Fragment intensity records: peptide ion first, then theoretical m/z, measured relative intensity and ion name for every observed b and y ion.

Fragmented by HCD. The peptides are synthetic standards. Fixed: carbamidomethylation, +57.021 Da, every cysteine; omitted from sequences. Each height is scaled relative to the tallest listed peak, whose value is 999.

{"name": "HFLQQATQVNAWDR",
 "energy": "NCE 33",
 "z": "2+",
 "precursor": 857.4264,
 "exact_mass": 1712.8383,
 "peak_list": [[175.119,341,"y1"],[285.135,999,"b2"],[290.146,50,"y2"],[398.219,154,"b3"],[476.225,47,"y3"],[526.277,129,"b4"],[527.277,35,"b9^2"],[547.262,71,"y4"],[654.336,82,"b5"],[661.305,144,"y5"],[725.373,41,"b6"],[760.374,98,"y6"],[826.421,20,"b7"],[888.432,107,"y7"],[954.479,24,"b8"],[989.480,235,"y8"],[1053.548,27,"b9"],[1060.517,380,"y9"],[1188.576,301,"y10"],[1238.628,19,"b11"],[1316.634,387,"y11"],[1429.718,663,"y12"],[1576.787,217,"y13"]]}

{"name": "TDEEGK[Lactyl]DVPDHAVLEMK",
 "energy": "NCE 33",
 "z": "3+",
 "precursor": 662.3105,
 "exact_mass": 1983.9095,
 "peak_list": [[147.113,259,"y1"],[217.082,834,"b2"],[278.153,420,"y2"],[346.124,224,"b3"],[407.196,55,"y3"],[414.226,100,"y7^2"],[475.167,31,"b4"],[520.266,452,"y9^2"],[569.800,129,"y10^2"],[619.348,159,"y5"],[627.313,78,"y11^2"],[690.385,135,"y6"],[727.371,65,"y12^2"],[755.882,177,"y13^2"],[820.403,67,"y14^2"],[827.444,153,"y7"],[847.332,28,"b7"],[884.925,47,"y15^2"],[942.471,80,"y8"],[1039.524,999,"y9"],[1138.593,109,"y10"],[1253.620,208,"y11"],[1510.757,42,"y13"]]}

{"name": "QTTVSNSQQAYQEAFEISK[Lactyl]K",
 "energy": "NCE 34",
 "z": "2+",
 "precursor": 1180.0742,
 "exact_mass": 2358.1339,
 "peak_list": [[147.113,205,"y1"],[230.114,674,"b2"],[331.161,204,"b3"],[347.229,632,"y2"],[434.261,999,"y3"],[547.345,371,"y4"],[676.388,368,"y5"],[823.456,338,"y6"],[894.493,396,"y7"],[1023.536,385,"y8"],[1314.658,317,"y10"],[1385.695,194,"y11"]]}